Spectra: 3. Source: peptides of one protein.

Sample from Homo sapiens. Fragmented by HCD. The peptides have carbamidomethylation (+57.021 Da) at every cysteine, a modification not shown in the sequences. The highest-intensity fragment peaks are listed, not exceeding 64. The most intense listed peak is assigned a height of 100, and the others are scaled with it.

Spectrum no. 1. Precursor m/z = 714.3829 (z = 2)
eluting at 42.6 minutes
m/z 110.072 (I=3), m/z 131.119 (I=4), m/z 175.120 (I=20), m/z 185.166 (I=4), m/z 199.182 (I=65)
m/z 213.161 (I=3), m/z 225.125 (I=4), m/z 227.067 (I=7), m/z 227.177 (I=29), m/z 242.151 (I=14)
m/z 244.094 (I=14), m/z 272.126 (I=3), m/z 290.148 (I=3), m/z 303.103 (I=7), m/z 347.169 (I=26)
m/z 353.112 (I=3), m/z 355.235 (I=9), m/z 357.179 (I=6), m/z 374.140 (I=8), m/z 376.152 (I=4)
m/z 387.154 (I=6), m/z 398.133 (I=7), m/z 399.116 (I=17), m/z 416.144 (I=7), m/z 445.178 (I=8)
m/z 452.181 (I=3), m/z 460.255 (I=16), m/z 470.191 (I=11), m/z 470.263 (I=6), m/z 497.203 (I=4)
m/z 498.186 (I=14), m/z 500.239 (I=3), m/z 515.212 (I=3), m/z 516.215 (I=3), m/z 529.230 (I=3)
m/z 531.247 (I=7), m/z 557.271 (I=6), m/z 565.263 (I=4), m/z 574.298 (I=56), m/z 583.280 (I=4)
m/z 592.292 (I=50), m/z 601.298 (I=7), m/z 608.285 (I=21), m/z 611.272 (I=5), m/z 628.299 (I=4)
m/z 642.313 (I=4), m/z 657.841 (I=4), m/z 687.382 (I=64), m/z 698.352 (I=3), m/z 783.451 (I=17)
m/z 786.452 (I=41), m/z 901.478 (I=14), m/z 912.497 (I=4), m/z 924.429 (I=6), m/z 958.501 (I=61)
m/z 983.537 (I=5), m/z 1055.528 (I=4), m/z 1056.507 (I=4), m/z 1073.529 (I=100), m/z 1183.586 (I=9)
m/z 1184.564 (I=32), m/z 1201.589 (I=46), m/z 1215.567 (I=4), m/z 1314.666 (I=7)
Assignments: y1+ +R 175.12, y2+ +D 290.15, y3+ +G 347.17, y4+ +L 460.26, y5+ +N 574.30, y6+ +I 687.38, y7+ +V 786.45, y8+ +D 901.48, y9+ +G 958.50, y10+ +D 1073.53, y11+ +Q 1201.59, y11++ 601.30, y12+ +L 1314.67, y12++ 657.84, b2+ +IL 227.18, b3+ +Q 355.24, b4+ +D 470.26, b6+ +GD 642.31, y5-NH3+ 557.27, y10-NH3+ 1056.51, y11-H2O+ 1183.59, y11-NH3+ 1184.56, y11-H2O++ 592.29, a2+ 199.18, int(VI-CO) 185.17, int(VI) 213.16, int(LQ) 242.15, int(QD) 244.09, int(GDV) 272.13, int(LQD) 357.18, int(DGDV) 387.15, int(QDGD) 416.14
Peptide call: ILQDGDVINLGDR (confidence 99%)

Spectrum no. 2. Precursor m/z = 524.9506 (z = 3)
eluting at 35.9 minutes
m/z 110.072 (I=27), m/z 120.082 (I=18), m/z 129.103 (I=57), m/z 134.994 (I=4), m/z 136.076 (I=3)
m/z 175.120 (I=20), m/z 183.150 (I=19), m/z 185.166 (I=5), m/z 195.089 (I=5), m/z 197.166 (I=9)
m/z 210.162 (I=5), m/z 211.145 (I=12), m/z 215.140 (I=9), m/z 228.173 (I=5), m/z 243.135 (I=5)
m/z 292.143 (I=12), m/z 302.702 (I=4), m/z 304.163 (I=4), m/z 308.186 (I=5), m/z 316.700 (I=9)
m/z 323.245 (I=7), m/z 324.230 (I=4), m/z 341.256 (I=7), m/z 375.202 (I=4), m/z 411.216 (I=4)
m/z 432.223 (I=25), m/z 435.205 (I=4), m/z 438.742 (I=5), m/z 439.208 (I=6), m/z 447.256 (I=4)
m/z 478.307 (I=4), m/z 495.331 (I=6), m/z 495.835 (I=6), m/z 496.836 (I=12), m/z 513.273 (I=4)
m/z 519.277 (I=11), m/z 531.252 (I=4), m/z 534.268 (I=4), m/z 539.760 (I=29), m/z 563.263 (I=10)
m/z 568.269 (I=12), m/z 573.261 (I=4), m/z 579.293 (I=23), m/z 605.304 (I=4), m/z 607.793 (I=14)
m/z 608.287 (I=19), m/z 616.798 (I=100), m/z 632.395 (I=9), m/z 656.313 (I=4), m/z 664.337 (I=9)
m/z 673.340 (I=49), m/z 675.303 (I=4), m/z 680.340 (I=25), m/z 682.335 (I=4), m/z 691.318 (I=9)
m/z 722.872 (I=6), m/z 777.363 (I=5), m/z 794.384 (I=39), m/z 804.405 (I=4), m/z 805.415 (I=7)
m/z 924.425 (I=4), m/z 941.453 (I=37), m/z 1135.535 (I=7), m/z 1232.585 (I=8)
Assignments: y1+ +R 175.12, y2+ +E 304.16, y3+ +A 375.20, y4+ +G 432.22, y5+ +F 579.29, y6+ +T 680.34, y7+ +N 794.38, y8+ +F 941.45, y9++ +H 539.76, y10+ +G 1135.54, y10++ 568.27, y11+ +P 1232.59, y11++ 616.80, y12++ +L 673.34, y13++ +V 722.87, b2+ +KV 228.17, b3+ +L 341.26, b5+ +PG 495.33, b6+ +H 632.40, b6++ 316.70, b8++ +FN 447.26, y7-NH3+ 777.36, y8-NH3+ 924.43, y9-NH3++ 531.25, y11-H2O++ 607.79, y11-NH3++ 608.29, y12-H2O++ 664.34, b2-H2O+ 210.16, b2-NH3+ 211.15, b3-H2O+ 323.25, b3-NH3+ 324.23, b5-NH3+ 478.31, b6-NH3++ 308.19, b8-NH3++ 438.74, precursor-NH3+++ 519.28, int(GH) 195.09, int(PGH) 292.14, imm(H) 110.07, imm(F) 120.08
Peptide call: KVLPGHFNTFGAER (confidence 99%)

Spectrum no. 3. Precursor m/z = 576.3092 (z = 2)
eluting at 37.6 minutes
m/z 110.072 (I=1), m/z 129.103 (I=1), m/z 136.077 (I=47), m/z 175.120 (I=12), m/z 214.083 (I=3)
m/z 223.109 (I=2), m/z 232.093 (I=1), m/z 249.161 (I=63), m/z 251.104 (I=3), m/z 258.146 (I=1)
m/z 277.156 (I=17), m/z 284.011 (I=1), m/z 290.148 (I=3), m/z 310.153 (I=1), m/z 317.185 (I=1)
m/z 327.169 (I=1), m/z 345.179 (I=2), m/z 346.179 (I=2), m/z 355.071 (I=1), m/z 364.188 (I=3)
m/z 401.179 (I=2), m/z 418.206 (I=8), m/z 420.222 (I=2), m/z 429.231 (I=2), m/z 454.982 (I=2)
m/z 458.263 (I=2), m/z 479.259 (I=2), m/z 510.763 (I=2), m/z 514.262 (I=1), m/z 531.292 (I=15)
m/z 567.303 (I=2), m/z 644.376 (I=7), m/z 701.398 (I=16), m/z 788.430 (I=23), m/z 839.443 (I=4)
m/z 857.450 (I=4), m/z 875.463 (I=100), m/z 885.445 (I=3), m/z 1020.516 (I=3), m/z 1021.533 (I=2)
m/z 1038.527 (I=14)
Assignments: y1+ +R 175.12, y2+ +D 290.15, y3+ +Q 418.21, y4+ +L 531.29, y5+ +L 644.38, y6+ +G 701.40, y7+ +S 788.43, y8+ +S 875.46, y9+ +Y 1038.53, b2+ +LY 277.16, b3+ +S 364.19, y3-NH3+ 401.18, y4-NH3+ 514.26, y8-H2O+ 857.45, y8-H2O++ 429.23, y9-H2O+ 1020.52, y9-H2O++ 510.76, b3-H2O+ 346.18, a2+ 249.16, precursor-H2O++ 567.30, int(SSG-H2O) 214.08, int(YS-CO) 223.11, int(SSG) 232.09, int(YS) 251.10, int(SGL) 258.15, int(SSGL) 345.18, imm(Y) 136.08
Peptide call: LYSSGLLQDR (confidence 99%)

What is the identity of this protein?
Acyl-coenzyme A thioesterase MBLAC2 (MBLAC2, Q68D91).

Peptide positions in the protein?
LYSSGLLQDR (57-66), ILQDGDVINLGDR (148-160), KVLPGHFNTFGAER (226-239).

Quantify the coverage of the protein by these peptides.
13%, that is 37 of 279 residues.